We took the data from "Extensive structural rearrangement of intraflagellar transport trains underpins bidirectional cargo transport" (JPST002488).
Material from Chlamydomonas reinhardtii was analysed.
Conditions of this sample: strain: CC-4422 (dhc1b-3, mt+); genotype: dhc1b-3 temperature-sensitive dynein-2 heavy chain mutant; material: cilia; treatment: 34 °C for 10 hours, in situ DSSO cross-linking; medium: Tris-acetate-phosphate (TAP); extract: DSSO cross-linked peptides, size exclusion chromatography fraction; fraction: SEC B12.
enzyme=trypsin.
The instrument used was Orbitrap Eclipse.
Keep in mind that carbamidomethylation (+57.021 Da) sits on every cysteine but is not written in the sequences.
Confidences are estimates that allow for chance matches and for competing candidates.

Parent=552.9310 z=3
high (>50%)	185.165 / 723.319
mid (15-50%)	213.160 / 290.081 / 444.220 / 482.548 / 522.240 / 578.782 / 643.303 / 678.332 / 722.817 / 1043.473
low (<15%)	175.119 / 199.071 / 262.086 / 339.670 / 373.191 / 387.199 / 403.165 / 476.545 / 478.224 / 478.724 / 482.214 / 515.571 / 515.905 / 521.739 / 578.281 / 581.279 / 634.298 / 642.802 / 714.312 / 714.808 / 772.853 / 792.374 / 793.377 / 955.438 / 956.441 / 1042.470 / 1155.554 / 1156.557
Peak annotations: 175.119: y1, 185.165: a2, 213.160: b2, 262.086: internal CE-CO, 290.081: internal CE, 339.670: y6²⁺, 373.191: b3, 387.199: y3, 403.165: internal CEL, 444.220: y4, 478.224: y8²⁺, 482.214: y12³⁺, 521.739: y9²⁺, 578.281: y10²⁺, 581.279: y5, 642.802: y11²⁺, 678.332: y6, 722.817: y12²⁺, 792.374: y7, 793.377: y7 M+1, 955.438: y8, 1042.470: y9, 1155.554: y10
Peptide candidates: {"LVCELSYNPHGPDR": 0.99}
Intensity explained: 51%
Bond coverage: 11 of 13
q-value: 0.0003
Protein: Uncharacterized protein (CHLRE_01g025400v5, A0A2K3E6E5)
Position in protein: 4057-4070
Precursor neutral mass: 1655.771 Da
Order taken from the database: L1-V2, P12-D13